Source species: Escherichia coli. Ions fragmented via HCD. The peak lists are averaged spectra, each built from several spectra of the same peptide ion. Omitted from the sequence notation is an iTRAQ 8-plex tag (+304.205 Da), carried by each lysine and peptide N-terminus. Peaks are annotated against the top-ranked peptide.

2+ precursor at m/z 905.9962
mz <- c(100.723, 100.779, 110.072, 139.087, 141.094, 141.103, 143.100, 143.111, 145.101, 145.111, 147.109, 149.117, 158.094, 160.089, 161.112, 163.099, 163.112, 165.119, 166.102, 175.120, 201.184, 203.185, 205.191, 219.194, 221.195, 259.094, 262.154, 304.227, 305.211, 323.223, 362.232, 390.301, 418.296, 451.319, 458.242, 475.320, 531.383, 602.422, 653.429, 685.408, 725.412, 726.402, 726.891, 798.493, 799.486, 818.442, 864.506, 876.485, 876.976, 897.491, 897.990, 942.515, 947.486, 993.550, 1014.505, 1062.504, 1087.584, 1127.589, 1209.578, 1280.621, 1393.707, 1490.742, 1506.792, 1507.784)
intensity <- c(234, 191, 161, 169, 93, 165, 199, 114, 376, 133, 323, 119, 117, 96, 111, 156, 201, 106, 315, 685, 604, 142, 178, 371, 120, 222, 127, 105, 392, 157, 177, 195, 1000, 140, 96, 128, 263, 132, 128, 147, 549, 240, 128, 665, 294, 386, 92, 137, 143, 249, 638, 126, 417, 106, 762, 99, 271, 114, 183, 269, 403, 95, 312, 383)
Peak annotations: 175.120 y1; 818.442 y8; 947.486 y9; 1062.504 y10; 1209.578 y11; 1280.621 y12; 1393.707 y13; 418.296 b1; 531.383 b2; 602.422 b3; 864.506 b5; 993.550 b6; 158.094 y1-17; 390.301 a1; 897.491 p-17^2; 305.211 tag ion
Ranked matches:
  IIAFDEPTSSLSAR [99%]
Elemental formula: C73[13C]7H131N20[15N]O26
Calculated mass: 1809.9779 Da
Matched intensity: 31%
Bond coverage: 7 of 13
Protein: Arabinose import ATP-binding protein AraG (araG, P0AAF3)
Taxon: Escherichia coli